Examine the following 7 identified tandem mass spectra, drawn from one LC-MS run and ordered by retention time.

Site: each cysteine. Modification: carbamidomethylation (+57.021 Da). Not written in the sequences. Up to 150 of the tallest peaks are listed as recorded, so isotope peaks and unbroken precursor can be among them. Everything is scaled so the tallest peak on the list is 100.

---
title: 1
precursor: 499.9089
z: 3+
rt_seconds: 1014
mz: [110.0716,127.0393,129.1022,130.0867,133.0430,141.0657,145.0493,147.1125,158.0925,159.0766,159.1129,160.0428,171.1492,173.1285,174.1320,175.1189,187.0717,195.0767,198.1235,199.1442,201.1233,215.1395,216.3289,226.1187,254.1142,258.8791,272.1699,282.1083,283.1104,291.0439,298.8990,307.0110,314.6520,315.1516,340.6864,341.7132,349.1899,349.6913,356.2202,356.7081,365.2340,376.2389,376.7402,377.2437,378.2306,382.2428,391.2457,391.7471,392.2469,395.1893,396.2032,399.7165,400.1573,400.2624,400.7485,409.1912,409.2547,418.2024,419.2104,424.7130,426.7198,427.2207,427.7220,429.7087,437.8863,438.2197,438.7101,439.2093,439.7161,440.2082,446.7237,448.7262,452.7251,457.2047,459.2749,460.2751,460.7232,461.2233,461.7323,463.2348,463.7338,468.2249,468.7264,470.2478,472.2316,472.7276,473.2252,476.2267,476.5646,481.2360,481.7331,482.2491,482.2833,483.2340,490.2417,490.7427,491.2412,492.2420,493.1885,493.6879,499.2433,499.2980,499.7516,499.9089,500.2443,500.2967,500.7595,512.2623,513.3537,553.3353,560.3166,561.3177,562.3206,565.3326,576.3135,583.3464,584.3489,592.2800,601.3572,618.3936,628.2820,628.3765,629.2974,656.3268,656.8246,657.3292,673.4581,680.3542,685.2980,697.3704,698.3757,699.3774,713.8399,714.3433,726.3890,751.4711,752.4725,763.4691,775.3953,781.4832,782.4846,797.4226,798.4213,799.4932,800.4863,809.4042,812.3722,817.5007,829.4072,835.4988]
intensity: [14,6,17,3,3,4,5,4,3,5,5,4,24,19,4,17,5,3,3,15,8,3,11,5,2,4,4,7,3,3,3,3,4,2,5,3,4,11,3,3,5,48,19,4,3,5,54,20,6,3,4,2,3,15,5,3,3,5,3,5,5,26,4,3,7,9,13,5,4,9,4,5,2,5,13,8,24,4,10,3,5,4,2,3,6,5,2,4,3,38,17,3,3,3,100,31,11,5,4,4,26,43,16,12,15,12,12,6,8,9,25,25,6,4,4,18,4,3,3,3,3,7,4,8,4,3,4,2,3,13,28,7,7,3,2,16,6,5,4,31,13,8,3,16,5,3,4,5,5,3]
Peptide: ADCKEEHDIPRK
Estimated probability: 90%
From protein: Inorganic pyrophosphatase 2, mitochondrial (Ppa2, Q91VM9) | Residues: 65-76 | Taxon: Mus musculus | Stretches of unproven order: E5-H7, P10-R11
Ion assignments:
147.11	y1
400.26	y3
513.35	y4
628.38	y5
512.26	y8++
576.31	y9++
656.33	y10++
437.89	y10+++
713.84	y11++
476.23	y11+++
187.07	b2
493.19	b8++
129.10	y1-H2O
130.09	y1-NH3
159.08	a2
499.91	parent+++
110.07	H immonium
133.04	C(cam) immonium
438.22	y10+++ iso1
476.56	y11+++ iso1
493.69	b8++ iso1
500.24	parent+++ iso1
656.82	y10++ iso1
657.33	y10++ iso2
714.34	y11++ iso1

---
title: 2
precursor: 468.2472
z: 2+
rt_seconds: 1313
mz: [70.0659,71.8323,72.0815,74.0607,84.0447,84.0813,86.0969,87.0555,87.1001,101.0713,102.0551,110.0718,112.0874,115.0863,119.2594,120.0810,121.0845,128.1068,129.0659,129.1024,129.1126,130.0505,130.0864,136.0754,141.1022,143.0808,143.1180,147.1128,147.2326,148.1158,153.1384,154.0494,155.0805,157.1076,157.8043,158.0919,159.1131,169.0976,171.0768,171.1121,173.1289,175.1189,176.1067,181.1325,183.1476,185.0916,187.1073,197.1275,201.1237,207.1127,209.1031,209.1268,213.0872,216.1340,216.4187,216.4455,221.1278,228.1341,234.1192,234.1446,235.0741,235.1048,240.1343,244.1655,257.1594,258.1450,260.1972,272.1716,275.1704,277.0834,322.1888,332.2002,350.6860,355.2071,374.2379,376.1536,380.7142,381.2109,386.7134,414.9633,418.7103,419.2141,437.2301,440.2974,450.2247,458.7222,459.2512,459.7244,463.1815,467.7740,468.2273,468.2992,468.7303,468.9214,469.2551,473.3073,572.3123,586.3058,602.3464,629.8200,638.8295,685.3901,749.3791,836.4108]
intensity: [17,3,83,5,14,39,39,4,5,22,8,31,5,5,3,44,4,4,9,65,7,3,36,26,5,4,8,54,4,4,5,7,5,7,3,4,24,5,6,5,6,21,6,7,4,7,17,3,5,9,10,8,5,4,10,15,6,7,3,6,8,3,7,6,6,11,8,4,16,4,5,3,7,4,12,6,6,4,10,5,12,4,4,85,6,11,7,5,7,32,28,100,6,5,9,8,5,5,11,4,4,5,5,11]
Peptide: VSM[+15.9949]EVVQK
Estimated probability: 99%
From protein: Quinone oxidoreductase-like protein 1 (Cryzl1, Q921W4) | Residues: 330-337 | Taxon: Mus musculus | Stretches of unproven order: none
Ion assignments:
147.11	y1
275.17	y2
374.24	y3
473.31	y4
602.35	y5
749.38	y6
836.41	y7
418.71	y7++
187.11	b2
463.18	b4
129.10	y1-H2O
130.09	y1-NH3
257.16	y2-H2O
258.15	y2-NH3
386.71	y7-CH4SO++
169.10	b2-H2O
159.11	a2
376.15	int(M[+15.9949]EV)
72.08	V immonium
84.04	E-H2O immonium
84.08	K-NH3 immonium
101.07	Q immonium
102.06	E immonium
148.12	y1 iso1
419.21	y7++ iso1

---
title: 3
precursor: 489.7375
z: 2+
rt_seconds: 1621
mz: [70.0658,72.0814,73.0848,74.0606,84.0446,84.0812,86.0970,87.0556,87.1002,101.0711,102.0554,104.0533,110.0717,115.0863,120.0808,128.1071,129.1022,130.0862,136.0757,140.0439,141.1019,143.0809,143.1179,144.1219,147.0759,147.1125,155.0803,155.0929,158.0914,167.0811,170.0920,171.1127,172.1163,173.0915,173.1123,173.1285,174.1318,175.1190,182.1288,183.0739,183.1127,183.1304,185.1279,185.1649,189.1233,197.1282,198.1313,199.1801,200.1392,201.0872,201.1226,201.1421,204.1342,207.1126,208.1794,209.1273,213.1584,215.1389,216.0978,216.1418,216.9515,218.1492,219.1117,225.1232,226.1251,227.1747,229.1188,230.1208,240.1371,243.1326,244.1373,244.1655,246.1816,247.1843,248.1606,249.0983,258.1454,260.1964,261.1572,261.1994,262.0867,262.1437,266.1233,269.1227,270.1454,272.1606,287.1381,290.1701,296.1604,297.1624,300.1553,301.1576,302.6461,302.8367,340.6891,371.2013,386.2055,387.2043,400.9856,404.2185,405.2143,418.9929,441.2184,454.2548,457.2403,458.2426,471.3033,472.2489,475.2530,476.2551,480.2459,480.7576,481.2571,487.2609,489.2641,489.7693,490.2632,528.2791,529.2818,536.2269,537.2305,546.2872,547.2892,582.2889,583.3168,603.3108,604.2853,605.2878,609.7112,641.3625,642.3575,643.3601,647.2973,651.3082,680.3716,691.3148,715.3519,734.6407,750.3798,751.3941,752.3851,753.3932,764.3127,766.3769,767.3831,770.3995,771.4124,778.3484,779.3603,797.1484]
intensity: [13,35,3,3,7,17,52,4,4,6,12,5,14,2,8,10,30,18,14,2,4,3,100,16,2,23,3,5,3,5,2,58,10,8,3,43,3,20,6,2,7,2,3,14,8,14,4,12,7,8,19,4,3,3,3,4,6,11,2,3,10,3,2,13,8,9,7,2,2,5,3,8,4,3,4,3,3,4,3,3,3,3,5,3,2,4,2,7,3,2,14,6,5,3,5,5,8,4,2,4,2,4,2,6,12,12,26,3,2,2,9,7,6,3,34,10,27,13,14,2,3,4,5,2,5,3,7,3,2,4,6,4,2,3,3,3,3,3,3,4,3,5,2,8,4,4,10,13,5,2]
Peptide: SISSPSMNR
Estimated probability: 95%
From protein: Kinesin family member 13B (Kif13b, A0A286YCV9) | Residues: 1378-1386 | Taxon: Mus musculus | Stretches of unproven order: S1-I2, P5-N8
Ion assignments:
175.12	y1
604.29	y5
302.65	y5++
691.31	y6
778.35	y7
201.12	b2
158.09	y1-NH3
183.11	b2-H2O
270.15	b3-H2O
173.13	a2
70.07	P immonium
86.10	L/I immonium
87.06	N immonium
104.05	M immonium
87.10	L/I immonium iso1
174.13	a2 iso1
605.29	y5 iso1

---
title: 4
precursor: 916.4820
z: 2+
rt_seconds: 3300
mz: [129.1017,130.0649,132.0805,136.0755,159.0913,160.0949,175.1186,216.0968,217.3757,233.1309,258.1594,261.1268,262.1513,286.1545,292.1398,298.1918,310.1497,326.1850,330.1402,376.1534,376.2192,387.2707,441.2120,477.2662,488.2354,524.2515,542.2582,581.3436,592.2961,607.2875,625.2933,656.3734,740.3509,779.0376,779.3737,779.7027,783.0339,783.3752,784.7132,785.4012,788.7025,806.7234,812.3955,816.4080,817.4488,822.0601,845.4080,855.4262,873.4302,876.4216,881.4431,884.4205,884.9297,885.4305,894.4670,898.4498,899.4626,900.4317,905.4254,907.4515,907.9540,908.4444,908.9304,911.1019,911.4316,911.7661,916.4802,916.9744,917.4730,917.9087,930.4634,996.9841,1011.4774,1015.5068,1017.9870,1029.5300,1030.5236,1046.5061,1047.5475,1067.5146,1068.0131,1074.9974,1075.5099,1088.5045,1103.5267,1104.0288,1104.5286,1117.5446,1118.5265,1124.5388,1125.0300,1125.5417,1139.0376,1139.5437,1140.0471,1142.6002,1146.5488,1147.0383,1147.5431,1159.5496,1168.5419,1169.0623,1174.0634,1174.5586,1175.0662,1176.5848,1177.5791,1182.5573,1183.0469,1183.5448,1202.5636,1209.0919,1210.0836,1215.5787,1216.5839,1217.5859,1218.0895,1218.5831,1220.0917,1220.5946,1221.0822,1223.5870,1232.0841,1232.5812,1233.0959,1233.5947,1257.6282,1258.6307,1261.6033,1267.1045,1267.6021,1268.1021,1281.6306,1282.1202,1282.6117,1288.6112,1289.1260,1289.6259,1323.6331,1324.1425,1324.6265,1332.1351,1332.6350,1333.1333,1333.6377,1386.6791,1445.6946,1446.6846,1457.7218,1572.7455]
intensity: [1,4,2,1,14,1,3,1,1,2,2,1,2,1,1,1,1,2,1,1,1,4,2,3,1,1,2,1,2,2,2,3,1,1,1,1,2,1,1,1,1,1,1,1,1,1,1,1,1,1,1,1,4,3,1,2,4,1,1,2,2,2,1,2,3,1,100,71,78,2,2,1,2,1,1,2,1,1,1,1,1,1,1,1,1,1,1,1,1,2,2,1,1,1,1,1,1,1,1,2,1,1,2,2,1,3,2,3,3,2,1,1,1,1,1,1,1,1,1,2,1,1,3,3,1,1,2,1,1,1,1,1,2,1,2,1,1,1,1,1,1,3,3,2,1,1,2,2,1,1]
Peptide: LAIYRAETEEGPDVLR
Estimated probability: 90%
From protein: Protein transport protein Sec23A (Sec23a, Q01405) | Residues: 529-544 | Taxon: Mus musculus | Stretches of unproven order: L1-R5, A6-E7, T8-E9, G11-D13, V14-L15
Ion assignments:
175.12	y1
387.27	y3
656.37	y6
785.40	y7
1015.51	y9
1215.58	y11
817.45	b7
1047.55	b9
1176.58	b10
1445.69	b13
581.34	y5-H2O
1029.53	b9-H2O
1159.55	b10-NH3
916.48	parent++
136.08	Y immonium
916.97	parent++ iso1
917.47	parent++ iso2
1177.58	b10 iso1
1216.58	y11 iso1
1217.59	y11 iso2
Likely interfering peptide: M[+15.9949]LDAEDIVNTARPDEK, charge 2, m/z 916.94; its peaks: b2 261.13, b3 376.15, y4 488.24, y8 930.46, y12 1386.68, y13 1457.72, y14 1572.75

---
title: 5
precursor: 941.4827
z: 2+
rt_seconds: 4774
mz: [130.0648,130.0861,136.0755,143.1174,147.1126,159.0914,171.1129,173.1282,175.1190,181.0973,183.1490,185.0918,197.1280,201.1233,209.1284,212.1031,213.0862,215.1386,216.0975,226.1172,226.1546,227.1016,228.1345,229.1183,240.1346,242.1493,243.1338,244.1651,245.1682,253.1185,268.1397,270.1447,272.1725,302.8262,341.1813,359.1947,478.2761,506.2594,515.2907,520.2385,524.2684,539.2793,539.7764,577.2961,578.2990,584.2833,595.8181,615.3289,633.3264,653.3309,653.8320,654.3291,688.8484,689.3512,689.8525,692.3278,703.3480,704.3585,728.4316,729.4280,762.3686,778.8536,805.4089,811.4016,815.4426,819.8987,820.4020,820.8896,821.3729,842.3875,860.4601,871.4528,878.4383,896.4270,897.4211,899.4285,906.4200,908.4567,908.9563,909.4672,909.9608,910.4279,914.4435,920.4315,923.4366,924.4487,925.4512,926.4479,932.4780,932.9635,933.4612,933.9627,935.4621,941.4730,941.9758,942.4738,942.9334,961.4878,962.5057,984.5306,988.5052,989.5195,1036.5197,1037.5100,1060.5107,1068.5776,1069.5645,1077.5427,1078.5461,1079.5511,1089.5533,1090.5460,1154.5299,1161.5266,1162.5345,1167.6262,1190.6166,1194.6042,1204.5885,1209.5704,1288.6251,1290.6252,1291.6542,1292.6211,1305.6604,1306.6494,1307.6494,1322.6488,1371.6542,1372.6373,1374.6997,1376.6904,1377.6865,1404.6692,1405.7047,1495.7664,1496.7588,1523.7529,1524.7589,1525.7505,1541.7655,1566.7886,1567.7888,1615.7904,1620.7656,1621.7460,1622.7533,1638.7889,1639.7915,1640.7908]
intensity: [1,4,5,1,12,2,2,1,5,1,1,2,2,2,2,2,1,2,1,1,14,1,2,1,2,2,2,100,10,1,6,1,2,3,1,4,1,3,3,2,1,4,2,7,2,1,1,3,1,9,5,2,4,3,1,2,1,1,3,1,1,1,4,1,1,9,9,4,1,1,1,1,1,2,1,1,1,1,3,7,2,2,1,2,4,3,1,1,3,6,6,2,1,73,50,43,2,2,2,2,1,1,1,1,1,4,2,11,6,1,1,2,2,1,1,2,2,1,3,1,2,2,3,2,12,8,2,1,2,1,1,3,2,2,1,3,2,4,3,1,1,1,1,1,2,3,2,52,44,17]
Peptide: [-17.0265]-QRPIHLSFDIDAFDPK
Estimated probability: 99%
From protein: Arginase-2, mitochondrial (Arg2, O08691) | Residues: 243-258 | Taxon: Mus musculus | Stretches of unproven order: Q1-R2, P3-I4
Ion assignments:
147.11	y1
244.17	y2
359.19	y3
506.26	y4
577.30	y5
692.33	y6
805.41	y7
920.43	y8
1154.53	y10
1404.67	y12
268.14	b2
478.28	b4
615.33	b5
815.44	b7
962.51	b8
1077.54	b9
539.28	b9++
1190.62	b10
595.82	b10++
1305.66	b11
653.33	b11++
1376.69	b12
688.85	b12++
1523.75	b13
1638.79	b14
819.90	b14++
130.09	y1-NH3
226.15	y2-H2O
341.18	y3-H2O
1060.51	b9-NH3
1288.63	b11-NH3
1620.77	b14-H2O
1621.75	b14-NH3
1495.77	a13
932.48	parent-H2O++
932.96	parent-NH3++
941.47	parent++
173.13	int(LS-CO)
185.09	int(DP-CO)
201.12	int(LS)
213.09	int(DP)
229.12	int(DI)
245.17	y2 iso1
539.78	b9++ iso1
578.30	y5 iso1
653.83	b11++ iso1
654.33	b11++ iso2
689.35	b12++ iso1
689.85	b12++ iso2
820.40	b14++ iso1
933.46	parent-NH3++ iso1
933.96	parent-NH3++ iso2
941.98	parent++ iso1
942.47	parent++ iso2
1078.55	b9 iso1
1079.55	b9 iso2
1377.69	b12 iso1
1496.76	a13 iso1
1524.76	b13 iso1
1525.75	b13 iso2
1622.75	b14-NH3 iso1
1639.79	b14 iso1
1640.79	b14 iso2

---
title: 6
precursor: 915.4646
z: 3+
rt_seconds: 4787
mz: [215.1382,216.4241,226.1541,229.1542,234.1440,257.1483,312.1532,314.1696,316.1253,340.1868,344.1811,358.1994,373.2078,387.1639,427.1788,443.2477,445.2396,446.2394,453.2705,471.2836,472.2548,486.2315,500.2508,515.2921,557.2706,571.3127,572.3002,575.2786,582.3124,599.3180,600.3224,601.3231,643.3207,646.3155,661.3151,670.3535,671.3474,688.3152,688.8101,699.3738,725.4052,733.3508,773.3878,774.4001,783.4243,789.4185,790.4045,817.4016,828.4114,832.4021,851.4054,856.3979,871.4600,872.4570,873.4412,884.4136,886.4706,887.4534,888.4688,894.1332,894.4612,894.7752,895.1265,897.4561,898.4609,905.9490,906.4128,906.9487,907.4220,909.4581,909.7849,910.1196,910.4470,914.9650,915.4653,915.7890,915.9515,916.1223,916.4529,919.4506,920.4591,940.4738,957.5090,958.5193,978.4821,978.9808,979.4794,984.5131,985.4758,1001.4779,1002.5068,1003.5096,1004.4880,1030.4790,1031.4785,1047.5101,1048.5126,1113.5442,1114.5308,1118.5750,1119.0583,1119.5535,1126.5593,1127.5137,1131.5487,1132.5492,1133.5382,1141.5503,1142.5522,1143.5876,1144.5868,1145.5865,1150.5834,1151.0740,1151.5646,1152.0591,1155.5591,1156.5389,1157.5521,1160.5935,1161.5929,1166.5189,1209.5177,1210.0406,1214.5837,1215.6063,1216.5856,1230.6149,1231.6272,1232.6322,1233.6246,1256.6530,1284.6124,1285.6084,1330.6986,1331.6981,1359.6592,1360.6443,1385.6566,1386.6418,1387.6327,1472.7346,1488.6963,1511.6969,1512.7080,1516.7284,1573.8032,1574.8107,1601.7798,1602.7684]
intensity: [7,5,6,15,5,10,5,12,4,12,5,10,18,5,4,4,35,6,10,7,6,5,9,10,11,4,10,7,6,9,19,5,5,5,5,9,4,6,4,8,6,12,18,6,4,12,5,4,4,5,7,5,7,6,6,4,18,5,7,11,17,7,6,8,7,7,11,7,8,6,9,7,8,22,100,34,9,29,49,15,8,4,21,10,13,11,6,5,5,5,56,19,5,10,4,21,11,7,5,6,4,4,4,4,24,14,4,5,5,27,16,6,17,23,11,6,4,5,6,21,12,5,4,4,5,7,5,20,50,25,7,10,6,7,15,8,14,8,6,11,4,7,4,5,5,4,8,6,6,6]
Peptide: KPTTTM[+15.9949]IPDVDCLLWAIGRDPNSK
Estimated probability: 99%
From protein: Glutathione reductase, mitochondrial (Gsr, P47791) | Residues: 295-318 | Taxon: Mus musculus | Stretches of unproven order: K1-P2, T3-I7, V10-D11, A16-I17, G18-D20, P21-N22, S23-K24
Ion assignments:
234.14	y2
445.24	y4
773.39	y7
957.51	y9
1143.59	y10
572.30	y10++
1256.65	y11
978.48	y17++
226.15	b2
789.42	b7
886.47	b8
1001.48	b9
1215.61	b11
688.32	b12++
1488.70	b13
1601.78	b14
1150.58	b20++
940.47	y9-NH3
1126.56	y10-NH3
1141.55	b20-H2O++
894.13	parent-CH4SO+++
909.46	parent-H2O+++
915.47	parent+++
312.15	int(PDV)
427.18	int(PDVD)
446.24	y4 iso1
894.46	parent-CH4SO+++ iso1
909.78	parent-H2O+++ iso1
910.12	parent-H2O+++ iso2
910.45	parent-H2O+++ iso3
958.52	y9 iso1
978.98	y17++ iso1
979.48	y17++ iso2
1144.59	y10 iso1
1145.59	y10 iso2

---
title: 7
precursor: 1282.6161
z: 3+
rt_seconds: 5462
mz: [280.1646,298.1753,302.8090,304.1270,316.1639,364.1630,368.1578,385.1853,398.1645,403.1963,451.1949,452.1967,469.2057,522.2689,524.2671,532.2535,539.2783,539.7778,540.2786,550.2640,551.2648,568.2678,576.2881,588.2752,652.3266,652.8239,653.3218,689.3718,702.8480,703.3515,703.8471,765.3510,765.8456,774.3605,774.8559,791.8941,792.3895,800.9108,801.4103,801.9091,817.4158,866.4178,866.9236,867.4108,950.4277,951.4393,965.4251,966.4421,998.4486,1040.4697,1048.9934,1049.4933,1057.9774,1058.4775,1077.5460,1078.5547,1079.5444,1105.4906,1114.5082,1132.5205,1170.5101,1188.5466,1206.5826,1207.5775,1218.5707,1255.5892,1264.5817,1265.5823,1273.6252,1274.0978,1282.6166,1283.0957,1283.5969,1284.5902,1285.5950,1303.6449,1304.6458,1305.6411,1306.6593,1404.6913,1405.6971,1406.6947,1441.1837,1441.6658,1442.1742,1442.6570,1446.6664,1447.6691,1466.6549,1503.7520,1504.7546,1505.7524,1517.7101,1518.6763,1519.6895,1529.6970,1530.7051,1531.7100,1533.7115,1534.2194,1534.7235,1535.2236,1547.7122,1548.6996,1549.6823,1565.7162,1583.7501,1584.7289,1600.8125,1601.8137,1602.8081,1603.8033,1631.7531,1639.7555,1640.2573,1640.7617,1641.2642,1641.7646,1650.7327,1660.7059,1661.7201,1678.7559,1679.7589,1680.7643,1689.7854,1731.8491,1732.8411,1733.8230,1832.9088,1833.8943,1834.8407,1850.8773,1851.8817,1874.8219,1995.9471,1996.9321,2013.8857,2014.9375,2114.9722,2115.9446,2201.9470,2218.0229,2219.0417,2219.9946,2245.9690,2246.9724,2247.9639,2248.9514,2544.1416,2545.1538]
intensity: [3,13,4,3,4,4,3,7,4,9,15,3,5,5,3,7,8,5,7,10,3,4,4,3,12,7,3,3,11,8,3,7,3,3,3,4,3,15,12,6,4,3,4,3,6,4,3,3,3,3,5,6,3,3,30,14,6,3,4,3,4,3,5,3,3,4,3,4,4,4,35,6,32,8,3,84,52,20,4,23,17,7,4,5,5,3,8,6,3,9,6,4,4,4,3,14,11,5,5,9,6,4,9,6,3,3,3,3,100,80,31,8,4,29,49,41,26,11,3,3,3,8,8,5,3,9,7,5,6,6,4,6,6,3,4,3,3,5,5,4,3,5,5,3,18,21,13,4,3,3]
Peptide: FSFSVPDGQPRPSDYGIYTMPVTPEPYQLCAVAR
Estimated probability: 99%
From protein: Cytochrome P450 2D26 (Cyp2d26, Q8CIM7) | Residues: 467-500 | Taxon: Mus musculus | Stretches of unproven order: F1-S4, P6-D7, G8-Q9, P10-R11, P12-D14, Y15-I17, P26-Y27, C30-R34
Ion assignments:
576.29	y5
689.37	y6
817.42	y7
1077.55	y9
539.28	y9++
1206.58	y10
1303.64	y11
652.33	y11++
1404.69	y12
702.85	y12++
1503.75	y13
1600.81	y14
800.91	y14++
1731.85	y15
866.42	y15++
1832.91	y16
1995.95	y17
1441.18	y25++
1533.71	y27++
1639.76	y29++
469.21	b4
568.27	b5
965.43	b9
1218.57	b11
1517.71	b14
1850.88	b17
2013.89	b18
2114.97	b19
1057.98	b19++
2245.97	b20
1583.75	y14-NH3
791.89	y14-H2O++
364.16	b3-H2O
451.19	b4-H2O
550.26	b5-H2O
998.45	b18-H2O++
1048.99	b19-H2O++
1114.51	b20-H2O++
540.28	a5
2218.02	a20
1282.62	parent+++
280.16	int(PVT-H2O)
298.18	int(PVT)
398.16	int(PDGQ)
524.27	int(PVTPE)
452.20	b4-H2O iso1
539.78	y9++ iso1
551.26	b5-H2O iso1
652.82	y11++ iso1
653.32	y11++ iso2
703.35	y12++ iso1
703.85	y12++ iso2
792.39	y14-H2O++ iso1
801.41	y14++ iso1
801.91	y14++ iso2
866.92	y15++ iso1
1049.49	b19-H2O++ iso1
1058.48	b19++ iso1
1078.55	y9 iso1
1207.58	y10 iso1
1304.65	y11 iso1
1305.64	y11 iso2
1405.70	y12 iso1
1406.69	y12 iso2
1504.75	y13 iso1
1505.75	y13 iso2
1534.22	y27++ iso1
1534.72	y27++ iso2
1535.22	y27++ iso3
1601.81	y14 iso1
1602.81	y14 iso2
1603.80	y14 iso3
1640.26	y29++ iso1
1640.76	y29++ iso2
1641.26	y29++ iso3
1732.84	y15 iso1
1851.88	b17 iso1
2219.04	a20 iso1
2246.97	b20 iso1
2247.96	b20 iso2
2248.95	b20 iso3

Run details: Taxon: Mus musculus. The study asks whether glycolipid- and galectin-driven (GL-Lect) endocytosis operates in mouse intestinal enterocytes. Galectins in jejunum enterocyte lysates were enriched with lactose beads and identified by MS. His-tagged galectin-3 bound to jejunum (versus PBS alone) was pulled down with Ni-NTA to identify its binding partners. Jejunum enterocyte lysates (Triton X-100/NP40); lactose-agarose pull-down with on-bead trypsin/LysC digestion, or Gal3-His Ni-NTA pull-down, SDS-PAGE band, in-gel digestion, StageTip desalting; nanoLC-MS/MS on Q Exactive HF-X or Orbitrap Fusion. Sample details: strain: C57BL/6; material: jejunum enterocytes. Proteins were proteolysed with trypsin. Fragmentation type: HCD.